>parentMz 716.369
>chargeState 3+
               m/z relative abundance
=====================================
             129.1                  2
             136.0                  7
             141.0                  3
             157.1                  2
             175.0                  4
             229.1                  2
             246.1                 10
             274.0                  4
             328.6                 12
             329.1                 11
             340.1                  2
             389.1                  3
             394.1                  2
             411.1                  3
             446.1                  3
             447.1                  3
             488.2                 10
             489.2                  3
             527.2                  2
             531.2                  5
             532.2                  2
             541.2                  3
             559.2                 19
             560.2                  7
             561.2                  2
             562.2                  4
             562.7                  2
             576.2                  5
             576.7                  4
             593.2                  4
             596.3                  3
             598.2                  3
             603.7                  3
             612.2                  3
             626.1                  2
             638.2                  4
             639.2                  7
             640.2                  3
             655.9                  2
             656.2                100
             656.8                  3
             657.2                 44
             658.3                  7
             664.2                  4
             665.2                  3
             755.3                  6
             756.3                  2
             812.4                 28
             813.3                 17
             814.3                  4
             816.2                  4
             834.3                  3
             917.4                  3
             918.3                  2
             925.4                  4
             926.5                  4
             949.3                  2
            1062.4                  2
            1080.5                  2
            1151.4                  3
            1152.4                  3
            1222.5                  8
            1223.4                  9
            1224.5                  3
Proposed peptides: {"C[Carbamidomethyl]LN[Deamidated]GLKETYAALGVPAGNAAR": "firm"}
Modifications: carbamidomethylation on C1 and deamidation on N3
Monoisotopic mass: 2146.0841 Da
Intensity explained: 64%
Cleavages seen: 14 of 20
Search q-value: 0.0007
Protein match: Phycobilisome protein (Tery_0984, Q117G0)
Position in protein: 109-129
Organism: Trichodesmium erythraeum
Observed mass: 2146.085 Da
Fragment ions: 656.2 y7 | 812.4 y9 | 559.2 y6 or b5 | 813.3 y9 M+1 | 328.6 y7++ | 488.2 y5 | 246.1 y2 | 1222.5 b11 | 639.2 y7-NH3 | 136.0 immonium Y | 755.3 y8 | 576.2 b10++ | 531.2 a5 | 175.0 y1 | 274.0 b2 | 925.4 y10 | 816.2 b7 | 638.2 y7-H2O | 446.1 b4 | 640.2 y7-NH3 M+1 | 489.2 y5 M+1 | 389.1 b3 | 1151.4 b10 | 1152.4 b10 M+1 | 917.4 b8 | 756.3 y8 M+1 | 1062.4 b9-H2O | 1080.5 b9 | 157.1 y1-H2O

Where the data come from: Taxon: Trichodesmium erythraeum IMS101. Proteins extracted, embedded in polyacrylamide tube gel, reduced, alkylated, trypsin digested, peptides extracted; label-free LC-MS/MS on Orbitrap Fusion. The sample: strain: IMS101. Digested with trypsin. The experiment used Orbitrap Fusion as its mass spectrometer. Fragments were measured at unit resolution, so match them within 0.5 m/z.